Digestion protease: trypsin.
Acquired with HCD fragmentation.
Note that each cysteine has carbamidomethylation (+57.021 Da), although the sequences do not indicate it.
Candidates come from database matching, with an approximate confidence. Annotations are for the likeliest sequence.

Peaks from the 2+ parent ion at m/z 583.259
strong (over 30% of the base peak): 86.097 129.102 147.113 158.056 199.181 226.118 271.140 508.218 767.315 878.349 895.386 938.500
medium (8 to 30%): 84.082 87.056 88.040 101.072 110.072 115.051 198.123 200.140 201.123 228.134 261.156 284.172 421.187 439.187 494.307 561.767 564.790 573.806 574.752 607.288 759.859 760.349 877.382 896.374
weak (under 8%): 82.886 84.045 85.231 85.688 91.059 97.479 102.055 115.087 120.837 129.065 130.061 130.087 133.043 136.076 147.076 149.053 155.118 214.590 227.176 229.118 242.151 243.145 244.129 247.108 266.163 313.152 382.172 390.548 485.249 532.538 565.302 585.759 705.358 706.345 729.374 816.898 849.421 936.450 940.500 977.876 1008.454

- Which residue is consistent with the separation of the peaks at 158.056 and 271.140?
  Spacing 113.084 -> leucine or isoleucine (L/I), residue mass 113.084.

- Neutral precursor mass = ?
  With 1.00728 as the proton mass, (m/z − 1.00728) × 2 = 1164.503 Da.

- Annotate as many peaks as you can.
  y1 +K (147.113); y2 +N (261.156); y3 +C (421.187); y4 +S (508.218); y5 +V (607.288); y6 +C (767.315); y7 +Q (895.386); y8 +I (1008.454); b1 +(+43.01)-N (158.056); b2 +I (271.140); y1-H2O (129.102); y1-NH3 (130.087); y2-NH3 (244.129); y7-NH3 (878.349); y7-H2O^2 (439.187); b3-NH3 (382.172); a1 (130.061); a2 (243.145); int IQ (242.151); immonium Q-NH3 (84.045); immonium K-NH3 (84.082); immonium L/I (86.097); immonium N (87.056); immonium Q (101.072); immonium C(cam) (133.043)

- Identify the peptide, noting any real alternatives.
  (+43.01)-NIQCVSCNK
Confidence: very high, 99%

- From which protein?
  Zinc finger protein 652 (ZNF652, Q9Y2D9), residues 298 to 306.

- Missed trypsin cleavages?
  None.

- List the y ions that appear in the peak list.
  y1, y2, y3, y4, y5, y6, y7 and y8.